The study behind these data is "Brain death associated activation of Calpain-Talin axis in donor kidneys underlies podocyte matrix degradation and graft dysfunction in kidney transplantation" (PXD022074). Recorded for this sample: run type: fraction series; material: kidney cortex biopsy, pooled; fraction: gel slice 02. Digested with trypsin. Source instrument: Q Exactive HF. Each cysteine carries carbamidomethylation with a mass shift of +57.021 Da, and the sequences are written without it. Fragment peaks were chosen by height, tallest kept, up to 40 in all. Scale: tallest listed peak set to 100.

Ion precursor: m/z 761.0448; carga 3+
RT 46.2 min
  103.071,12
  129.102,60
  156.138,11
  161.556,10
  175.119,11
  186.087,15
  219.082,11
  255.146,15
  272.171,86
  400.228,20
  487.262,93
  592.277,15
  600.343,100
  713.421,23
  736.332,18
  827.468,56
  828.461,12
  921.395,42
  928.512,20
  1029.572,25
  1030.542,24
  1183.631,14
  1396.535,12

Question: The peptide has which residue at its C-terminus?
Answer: That is arginine (R).

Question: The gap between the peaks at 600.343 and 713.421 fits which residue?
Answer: Peak-to-peak difference 113.078; matches leucine or isoleucine (L/I), residue mass 113.084.

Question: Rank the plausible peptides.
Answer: ANKYDGSGQIAM[Oxidation]TTNLLSQPR - almost certain

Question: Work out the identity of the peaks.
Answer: y1+ at 175.119, y2+ at 272.171, y3+ at 400.228, y4+ at 487.262, y5+ at 600.343, y6+ at 713.421, y7+ at 827.468, y8+ at 928.512, y9+ at 1029.572, b2+ at 186.087, b5+ at 592.277, b7+ at 736.332, b9+ at 921.395, y2-NH3+ at 255.146, y11-CH4SO+ at 1183.631

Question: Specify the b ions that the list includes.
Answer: b2, b5, b7 and b9.